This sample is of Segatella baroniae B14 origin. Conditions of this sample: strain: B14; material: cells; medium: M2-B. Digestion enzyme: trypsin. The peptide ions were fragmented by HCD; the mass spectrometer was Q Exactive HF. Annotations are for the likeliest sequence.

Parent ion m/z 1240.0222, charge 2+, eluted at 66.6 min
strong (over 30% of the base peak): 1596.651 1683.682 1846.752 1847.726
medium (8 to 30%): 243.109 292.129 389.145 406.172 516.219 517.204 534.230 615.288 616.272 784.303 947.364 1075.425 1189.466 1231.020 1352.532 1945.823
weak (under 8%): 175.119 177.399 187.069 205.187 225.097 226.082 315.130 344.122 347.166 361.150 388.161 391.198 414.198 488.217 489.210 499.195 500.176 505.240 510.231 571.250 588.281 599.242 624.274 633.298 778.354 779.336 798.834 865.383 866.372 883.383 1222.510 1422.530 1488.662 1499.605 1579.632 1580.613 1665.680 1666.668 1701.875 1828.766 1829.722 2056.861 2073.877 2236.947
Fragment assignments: 175.12 (y1); 225.10 (b2-H2O); 226.08 (b2-NH3); 243.11 (b2); 292.13 (internal YQ); 347.17 (y3); 388.16 (b3-H2O); 389.15 (b3-NH3); 391.20 (internal YQV); 406.17 (b3); 505.24 (internal NYQV); 510.23 (y4); 516.22 (b4-H2O); 517.20 (b4-NH3); 534.23 (b4); 615.29 (b5-H2O); 616.27 (b5-NH3); 624.27 (y5); 633.30 (b5); 778.35 (b6-H2O); 779.34 (b6-NH3); 784.30 (y6); 798.83 (y12^2+); 865.38 (b7-H2O); 866.37 (b7-NH3); 947.36 (y7); 1075.43 (y8); 1189.47 (y9); 1231.02 (precursor-H2O^2+); 1352.53 (y10); 1499.61 (y11); 1579.63 (y12-NH3); 1596.65 (y12); 1665.68 (y13-H2O); 1666.67 (y13-NH3); 1683.68 (y13); 1829.72 (y14-NH3); 1846.75 (y14); 1945.82 (y15); 2056.86 (y16-NH3); 2073.88 (y16); 2236.95 (y17)
Best candidate: QNYQVYSPFYNQYC[Carbamidomethyl]NYGDR (99%)
Mods: carbamidomethylation on C14
Elemental formula: C111H147N29O35S
Precursor error: -1.5 ppm
Cleavages seen: 16 of 18
Protein match: Outer membrane protein (PBR_0732, D8DT53)
Residues: 926-944
Taxon: Segatella baroniae